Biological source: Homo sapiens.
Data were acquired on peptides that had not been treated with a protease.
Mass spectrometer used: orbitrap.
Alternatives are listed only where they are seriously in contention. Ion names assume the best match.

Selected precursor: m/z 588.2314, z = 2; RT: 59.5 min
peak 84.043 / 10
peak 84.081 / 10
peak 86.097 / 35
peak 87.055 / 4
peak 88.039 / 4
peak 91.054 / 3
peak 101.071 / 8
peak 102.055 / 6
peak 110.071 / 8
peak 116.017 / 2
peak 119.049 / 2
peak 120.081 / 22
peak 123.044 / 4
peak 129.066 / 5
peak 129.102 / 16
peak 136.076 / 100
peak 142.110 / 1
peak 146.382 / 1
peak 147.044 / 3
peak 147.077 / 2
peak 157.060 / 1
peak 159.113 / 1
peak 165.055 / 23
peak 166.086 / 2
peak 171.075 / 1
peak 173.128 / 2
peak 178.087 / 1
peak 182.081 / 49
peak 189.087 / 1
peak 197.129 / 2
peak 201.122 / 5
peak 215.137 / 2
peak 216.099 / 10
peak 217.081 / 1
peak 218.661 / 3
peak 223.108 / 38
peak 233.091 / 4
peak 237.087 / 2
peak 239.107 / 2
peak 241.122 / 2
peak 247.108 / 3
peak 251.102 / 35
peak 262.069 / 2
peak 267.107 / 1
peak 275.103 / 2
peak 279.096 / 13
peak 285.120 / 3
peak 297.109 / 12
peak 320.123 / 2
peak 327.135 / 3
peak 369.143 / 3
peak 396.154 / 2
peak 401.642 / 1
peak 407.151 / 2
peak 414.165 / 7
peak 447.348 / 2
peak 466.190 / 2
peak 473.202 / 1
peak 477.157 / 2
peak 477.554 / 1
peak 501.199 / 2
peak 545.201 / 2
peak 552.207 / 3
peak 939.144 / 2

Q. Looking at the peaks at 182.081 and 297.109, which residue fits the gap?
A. Here the gap is 115.028, a match for aspartate (D) with its residue mass of 115.027.

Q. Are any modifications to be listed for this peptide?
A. No, none.

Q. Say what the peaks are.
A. imm Q-NH3 = 84.043, imm D = 88.039, imm Q = 101.071, imm Y = 136.076, y1 = 182.081, int SQ = 216.099, a2 = 223.108, b2-H2O = 233.091, b2 = 251.102, y2-H2O = 279.096, y2 = 297.109, int YY = 327.135, b3-H2O = 396.154, b3 = 414.165, int YSSQ = 466.190, a4 = 473.202, b4 = 501.199

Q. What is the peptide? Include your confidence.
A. SYYSSQYDY
P(correct): 0.99

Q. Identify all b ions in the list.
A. b2, b3 and b4.

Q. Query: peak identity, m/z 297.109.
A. The identity of the m/z 297.109 peak is y2: the last 2 residues (DY), charge 1+.